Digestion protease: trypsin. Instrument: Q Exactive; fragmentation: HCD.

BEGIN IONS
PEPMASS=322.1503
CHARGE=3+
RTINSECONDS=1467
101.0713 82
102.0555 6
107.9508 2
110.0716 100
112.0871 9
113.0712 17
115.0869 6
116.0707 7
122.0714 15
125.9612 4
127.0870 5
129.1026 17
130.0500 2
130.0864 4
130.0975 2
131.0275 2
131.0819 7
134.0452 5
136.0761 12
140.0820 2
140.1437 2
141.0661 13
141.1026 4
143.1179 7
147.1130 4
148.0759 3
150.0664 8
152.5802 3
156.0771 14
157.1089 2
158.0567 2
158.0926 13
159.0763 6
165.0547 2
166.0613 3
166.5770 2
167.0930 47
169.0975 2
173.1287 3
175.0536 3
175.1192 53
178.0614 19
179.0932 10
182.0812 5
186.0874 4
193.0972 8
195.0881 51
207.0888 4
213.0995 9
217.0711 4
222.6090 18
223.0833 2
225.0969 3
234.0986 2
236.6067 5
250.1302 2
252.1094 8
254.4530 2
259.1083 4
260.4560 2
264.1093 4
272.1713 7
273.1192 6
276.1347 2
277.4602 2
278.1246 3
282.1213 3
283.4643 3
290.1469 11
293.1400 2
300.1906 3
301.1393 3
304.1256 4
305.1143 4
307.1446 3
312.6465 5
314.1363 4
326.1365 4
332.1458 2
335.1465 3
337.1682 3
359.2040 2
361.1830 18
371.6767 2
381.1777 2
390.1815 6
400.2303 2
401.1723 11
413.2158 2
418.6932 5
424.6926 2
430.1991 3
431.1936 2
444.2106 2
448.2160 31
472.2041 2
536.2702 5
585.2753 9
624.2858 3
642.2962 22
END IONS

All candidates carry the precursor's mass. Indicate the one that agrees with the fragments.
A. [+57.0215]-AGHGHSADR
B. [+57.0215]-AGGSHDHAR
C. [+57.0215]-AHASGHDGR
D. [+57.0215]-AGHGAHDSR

A. Per candidate, the matched b and y ions number 10 for A, 4 for B, 3 for C and 7 for D.

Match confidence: 85%
Ions assigned: immonium H (110.07) | a1 (101.07) | y1 (175.12) | internal GH (195.09) | internal GH-28 (167.09) | y4 (448.22) | y6 (642.30) | y3 (361.18) | a2 (158.09) | internal SA-18 (141.07) | y2 (290.15) | y5 (585.28) | immonium R-17 (112.09) | internal GHG (252.11) | internal SA-28 (131.08) | internal SA (159.08) | y2-17 (273.12) | y7^2 (390.18) | y6-18^2 (312.65) | y8^2 (418.69) | internal HS-18 (207.09) | b2 (186.09) | internal GHS-18 (264.11) | internal HS (225.10) | y6-18 (624.29) | internal GHS (282.12) | internal HGH (332.15) | y4-17 (431.19) | y1-18 (157.11) | y7^3 (260.46) | y7-18^2 (381.18) | y5^2 (293.14)